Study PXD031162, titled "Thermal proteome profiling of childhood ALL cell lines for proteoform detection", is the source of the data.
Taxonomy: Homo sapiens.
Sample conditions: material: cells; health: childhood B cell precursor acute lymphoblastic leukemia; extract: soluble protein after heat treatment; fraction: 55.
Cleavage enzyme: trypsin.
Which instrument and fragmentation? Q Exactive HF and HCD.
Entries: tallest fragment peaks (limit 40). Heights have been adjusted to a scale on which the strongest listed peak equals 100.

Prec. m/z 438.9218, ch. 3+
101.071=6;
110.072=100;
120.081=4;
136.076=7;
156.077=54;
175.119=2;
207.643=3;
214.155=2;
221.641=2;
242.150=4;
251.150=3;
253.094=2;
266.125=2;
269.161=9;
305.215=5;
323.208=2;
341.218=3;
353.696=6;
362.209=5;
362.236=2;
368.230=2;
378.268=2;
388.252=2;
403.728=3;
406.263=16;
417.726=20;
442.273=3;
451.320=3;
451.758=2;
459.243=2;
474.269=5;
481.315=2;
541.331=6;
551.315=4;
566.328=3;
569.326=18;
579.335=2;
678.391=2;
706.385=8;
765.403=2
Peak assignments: 156.077 y1, 269.161 y2, 368.230 y3, 481.315 y4, 406.263 b1, 569.326 b2, 706.385 b3, 353.696 b3++, 417.726 b4++, 474.269 b5++, 251.150 y2-H2O, 551.315 b2-H2O, 378.268 a1, 541.331 a2, 678.391 a3, 214.155 int QL-CO, 242.150 int QL, 266.125 int HQ, 341.218 int QLV, 101.071 immonium Q, 110.072 immonium H, 136.076 immonium Y, 305.215 whole tag
Shortlist:
#1 [TMTpro]-TYHQLVLH [very strong]
Molecular formula: C55[13C]7H96N14[15N]2O15 | Matched intensity: 87% | Precursor neutral mass: 1313.744 Da